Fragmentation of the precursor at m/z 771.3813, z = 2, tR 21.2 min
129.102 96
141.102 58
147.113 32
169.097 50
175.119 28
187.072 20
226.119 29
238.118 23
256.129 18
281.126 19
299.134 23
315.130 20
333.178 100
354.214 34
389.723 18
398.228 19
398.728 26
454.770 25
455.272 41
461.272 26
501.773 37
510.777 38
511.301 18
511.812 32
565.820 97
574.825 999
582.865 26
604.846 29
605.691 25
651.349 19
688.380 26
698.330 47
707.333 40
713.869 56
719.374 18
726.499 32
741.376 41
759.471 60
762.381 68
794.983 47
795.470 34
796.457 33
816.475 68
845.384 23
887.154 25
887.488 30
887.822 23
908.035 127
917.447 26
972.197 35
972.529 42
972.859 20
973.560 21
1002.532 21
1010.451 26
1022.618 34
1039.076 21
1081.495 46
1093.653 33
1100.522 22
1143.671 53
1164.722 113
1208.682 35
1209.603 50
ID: DYDPRSYLAKGEK
Confidence in the match: near certain, 99%
Mods: none | Elemental formula: C68H104N18O23 | Bonds covered: 6 of 12 | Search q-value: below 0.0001 | Protein match: Fructose-bisphosphate aldolase (Amuc_0721, B2UQ23) | Location: 307-319 | Organism: Akkermansia muciniphila | Measured neutral mass: 1540.748 Da | Order not fixed by the main ion series: Y2-D3, P4-L8, G11-E12
Peak annotations: y10^2 at 574.825 | y3 at 333.178 | y10-18^2 at 565.820 | y1-18 at 129.102 | precursor-18^2 at 762.381 | y12^2 at 713.869 | b12^2 at 698.330 | b9 at 1081.495 | y1 at 147.113 | y4 at 461.272 | b8 at 1010.451 | internal-PRSYLA at 688.380 | internal-GE at 187.072

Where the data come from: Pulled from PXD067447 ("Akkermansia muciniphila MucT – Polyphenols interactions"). The sample under study is from Akkermansia muciniphila ATCC BAA-835. Peptides were generated by digestion with trypsin. These are HCD spectra acquired on Orbitrap Exploris 480.